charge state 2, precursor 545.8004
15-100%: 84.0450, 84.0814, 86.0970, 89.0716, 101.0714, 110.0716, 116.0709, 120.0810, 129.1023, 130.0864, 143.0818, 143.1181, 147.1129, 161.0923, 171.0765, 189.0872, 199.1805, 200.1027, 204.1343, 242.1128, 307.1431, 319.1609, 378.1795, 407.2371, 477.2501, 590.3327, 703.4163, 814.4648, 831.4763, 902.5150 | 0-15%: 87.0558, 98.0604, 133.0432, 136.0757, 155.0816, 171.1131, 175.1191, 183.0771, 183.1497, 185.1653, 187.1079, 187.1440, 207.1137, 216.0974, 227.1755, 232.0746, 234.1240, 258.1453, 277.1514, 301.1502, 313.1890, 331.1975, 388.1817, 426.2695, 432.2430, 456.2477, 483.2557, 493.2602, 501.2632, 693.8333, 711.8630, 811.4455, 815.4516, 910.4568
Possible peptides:
1) STAQLLVAC(+57.02)K	very strong, 99%
Chemical formula: C46H83N13O15S; Monoisotopic mass: 1089.5852 Da; Error: +0.9 ppm; Matched intensity: 70%; Bonds covered: 8 of 9; Measured neutral mass: 1089.586 Da
Assignments: 147.1129 y1 +K, 307.1431 y2 +C(+57.02), 378.1795 y3 +A, 477.2501 y4 +V, 590.3327 y5 +L, 703.4163 y6 +L, 831.4763 y7 +Q, 902.5150 y8 +A, 189.0872 b2 +ST, 388.1817 b4 +AQ, 501.2632 b5 +L, 129.1023 y1-H2O, 130.0864 y1-NH3, 171.0765 b2-H2O, 242.1128 b3-H2O, 483.2557 b5-H2O, 161.0923 a2, 143.1181 internal VA-CO, 171.1131 internal VA, 199.1805 internal LL-CO, 200.1027 internal AQ, 227.1755 internal LL, 232.0746 internal AC(+57.02), 301.1502 internal TAQ, 313.1890 internal AQL, 426.2695 internal AQLL, 84.0450 Q-NH3 immonium, 84.0814 K-NH3 immonium, 86.0970 L/I immonium, 101.0714 Q immonium, 133.0432 C(cam) immonium

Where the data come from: The sample comes from Homo sapiens. Experimental condition: run type: fraction series; strain: Hep3B; material: cells; health: hepatocellular carcinoma; method: Q Exactive, data-dependent LC-MS/MS; fraction: fraction 6. Fragmentation used: HCD.